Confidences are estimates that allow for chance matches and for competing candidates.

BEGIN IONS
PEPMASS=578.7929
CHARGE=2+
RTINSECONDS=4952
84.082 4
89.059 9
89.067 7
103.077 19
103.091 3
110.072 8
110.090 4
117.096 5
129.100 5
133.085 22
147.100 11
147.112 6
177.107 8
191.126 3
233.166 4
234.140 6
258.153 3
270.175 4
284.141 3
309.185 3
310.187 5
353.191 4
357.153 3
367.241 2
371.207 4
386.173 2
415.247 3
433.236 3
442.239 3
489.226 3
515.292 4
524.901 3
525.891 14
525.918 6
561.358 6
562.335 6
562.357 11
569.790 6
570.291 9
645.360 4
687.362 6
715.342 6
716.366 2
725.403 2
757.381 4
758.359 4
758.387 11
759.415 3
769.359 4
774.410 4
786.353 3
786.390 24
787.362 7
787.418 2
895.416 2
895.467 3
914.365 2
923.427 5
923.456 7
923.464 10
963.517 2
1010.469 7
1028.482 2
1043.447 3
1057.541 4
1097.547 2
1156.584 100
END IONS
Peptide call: [+57.0215]-RVESWAHSK, 0.35; else RVE[+57.0215]SWAHSK, 0.10
Observed mass: 1155.571 Da
Assignments under the best match:
- 147.112: y1
- 371.207: y3
- 442.239: b3
- 715.342: b5
- 786.390: b6
- 923.456: b7
- 1010.469: b8
- 129.100: y1-H2O
- 353.191: y3-H2O
- 769.359: b6-NH3
- 758.387: a6
- 569.790: parent-H2O²⁺
- 570.291: parent-NH3²⁺
- 1156.584: parent
- 110.072: imm(H)

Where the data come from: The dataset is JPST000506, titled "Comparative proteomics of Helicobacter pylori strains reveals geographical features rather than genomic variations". The sample: organism: Helicobacter pylori. The protease used was trypsin.